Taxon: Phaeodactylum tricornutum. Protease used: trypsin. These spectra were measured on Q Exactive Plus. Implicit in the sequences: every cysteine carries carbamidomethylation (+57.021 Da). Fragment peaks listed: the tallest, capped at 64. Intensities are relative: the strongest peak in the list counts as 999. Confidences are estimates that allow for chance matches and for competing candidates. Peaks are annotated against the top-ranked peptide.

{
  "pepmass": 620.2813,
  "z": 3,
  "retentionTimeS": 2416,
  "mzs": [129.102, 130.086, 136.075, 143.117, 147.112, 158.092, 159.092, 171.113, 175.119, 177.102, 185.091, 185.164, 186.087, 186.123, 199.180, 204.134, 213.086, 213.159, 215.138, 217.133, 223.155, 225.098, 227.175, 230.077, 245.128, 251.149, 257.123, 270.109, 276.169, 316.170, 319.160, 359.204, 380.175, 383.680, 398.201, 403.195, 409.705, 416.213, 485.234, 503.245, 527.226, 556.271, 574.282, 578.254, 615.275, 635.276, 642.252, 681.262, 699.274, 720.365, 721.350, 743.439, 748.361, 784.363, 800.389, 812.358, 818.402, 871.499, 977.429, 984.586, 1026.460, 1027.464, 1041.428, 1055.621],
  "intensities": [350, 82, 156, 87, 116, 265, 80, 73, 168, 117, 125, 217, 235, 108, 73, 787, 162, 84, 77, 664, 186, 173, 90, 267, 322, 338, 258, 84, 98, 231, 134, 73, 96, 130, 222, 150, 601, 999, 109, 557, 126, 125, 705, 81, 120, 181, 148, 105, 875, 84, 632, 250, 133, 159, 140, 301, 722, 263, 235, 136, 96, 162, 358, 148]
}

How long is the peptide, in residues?
18 amino acid residues.

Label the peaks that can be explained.
147.112 [y1 +K] | 204.134 [y2 +G] | 319.160 [y3 +D] | 416.213 [y4 +P] | 503.245 [y5 +S] | 574.282 [y6 +A] | 721.350 [y7 +F] | 818.402 [y8 +P] | 409.705 [y8 2+] | 251.149 [b2 +HL] | 527.226 [b4 +M(ox)E] | 642.252 [b5 +D] | 699.274 [b6 +G] | 812.358 [b7 +L] | 1041.428 [b10 +GGD] | 129.102 [y1-H2O] | 130.086 [y1-NH3] | 186.123 [y2-H2O] | 398.201 [y4-H2O] | 485.234 [y5-H2O] | 556.271 [y6-H2O] | 800.389 [y8-H2O] | 380.175 [b3-H2O] | 578.254 [b5-CH4SO] | 635.276 [b6-CH4SO] | 681.262 [b6-H2O] | 748.361 [b7-CH4SO] | 977.429 [b10-CH4SO] | 223.155 [a2] | 784.363 [a7] | 143.117 [internal GL-CO] | 171.113 [internal GL] | 185.091 [internal SP] | 213.086 [internal DP] | 217.133 [internal PF-CO] | 230.077 [internal GGD] | 245.128 [internal PF] | 270.109 [internal GDP] | 403.195 [internal PFAS] | 615.275 [internal PFASPD]

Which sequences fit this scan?
- HLM(ox)EDGLGGDPFASPDGK - confident